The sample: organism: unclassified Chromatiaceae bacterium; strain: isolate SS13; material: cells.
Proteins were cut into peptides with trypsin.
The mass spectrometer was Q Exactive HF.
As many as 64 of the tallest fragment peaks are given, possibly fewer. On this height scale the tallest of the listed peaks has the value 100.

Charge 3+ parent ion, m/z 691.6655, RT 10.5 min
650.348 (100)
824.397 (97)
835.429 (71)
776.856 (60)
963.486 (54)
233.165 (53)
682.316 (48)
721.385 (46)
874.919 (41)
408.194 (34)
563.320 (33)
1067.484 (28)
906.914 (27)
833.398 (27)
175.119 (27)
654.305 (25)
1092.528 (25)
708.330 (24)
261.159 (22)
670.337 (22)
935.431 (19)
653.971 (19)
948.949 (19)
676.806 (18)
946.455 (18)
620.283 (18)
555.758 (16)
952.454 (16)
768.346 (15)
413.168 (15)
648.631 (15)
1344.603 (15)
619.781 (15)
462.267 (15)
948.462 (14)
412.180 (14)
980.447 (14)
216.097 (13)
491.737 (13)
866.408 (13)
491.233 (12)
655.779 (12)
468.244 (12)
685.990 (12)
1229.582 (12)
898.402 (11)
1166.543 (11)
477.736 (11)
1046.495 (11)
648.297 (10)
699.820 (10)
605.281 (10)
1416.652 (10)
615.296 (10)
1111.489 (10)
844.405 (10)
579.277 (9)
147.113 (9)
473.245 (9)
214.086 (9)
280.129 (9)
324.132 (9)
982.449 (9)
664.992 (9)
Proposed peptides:
- IFM[+15.9949]LHADHEQNASTSTVR (prob. 0.99)
Modifications: oxidation on M3
Molecular formula: C87H137N27O30S
Calculated monoisotopic mass: 2071.9745 Da
Precursor mass error: +0.1 ppm
Share of listed intensity explained: 74%
Cleavages seen: 15 of 17
Residues whose order the peaks leave open: S15-V17
Fragment matches:
650.348 (100) y6
824.397 (97) y15-H2O^2+
835.429 (71) y8
776.856 (60) y14^2+
963.486 (54) y9
233.165 (53) a2
682.316 (48) ?
721.385 (46) y7
874.919 (41) y16-CH4SO^2+
408.194 (34) b3
563.320 (33) y5
1067.484 (28) ?
906.914 (27) y16^2+
833.398 (27) y15^2+
175.119 (27) y1
654.305 (25) y17^3+ iso1
1092.528 (25) y10
708.330 (24) y13^2+
261.159 (22) b2
670.337 (22) p-CH4SO^3+
935.431 (19) ?
653.971 (19) y17^3+
948.949 (19) ?
676.806 (18) b11^2+
946.455 (18) y9-NH3
620.283 (18) b10^2+ iso1
555.758 (16) b9^2+
952.454 (16) ?
768.346 (15) y14-NH3^2+
413.168 (15) ?
648.631 (15) ?
1344.603 (15) y12
619.781 (15) b10^2+
462.267 (15) y4
948.462 (14) ?
412.180 (14) ?
980.447 (14) y17^2+
216.097 (13) ?
491.737 (13) b8^2+ iso1
866.408 (13) ?
491.233 (12) b8^2+
655.779 (12) ?
468.244 (12) ?
685.990 (12) p-NH3^3+
1229.582 (12) y11
898.402 (11) y16-NH3^2+
1166.543 (11) ?
477.736 (11) ?
1046.495 (11) ?
648.297 (10) ?
699.820 (10) y13-NH3^2+
605.281 (10) ?
1416.652 (10) ?
615.296 (10) y11^2+
1111.489 (10) ?
844.405 (10) b7
579.277 (9) ?
147.113 (9) ?
473.245 (9) y9-H2O^2+
214.086 (9) ?
280.129 (9) ?
324.132 (9) int. HAD
982.449 (9) ?
664.992 (9) ?
Likely interfering peptide: QSVDQPMQTGYK, charge 2, m/z 691.33; its peaks: y1 147.113, b2 216.097, y4 468.244, y8 952.454, y9 1067.484, y10 1166.543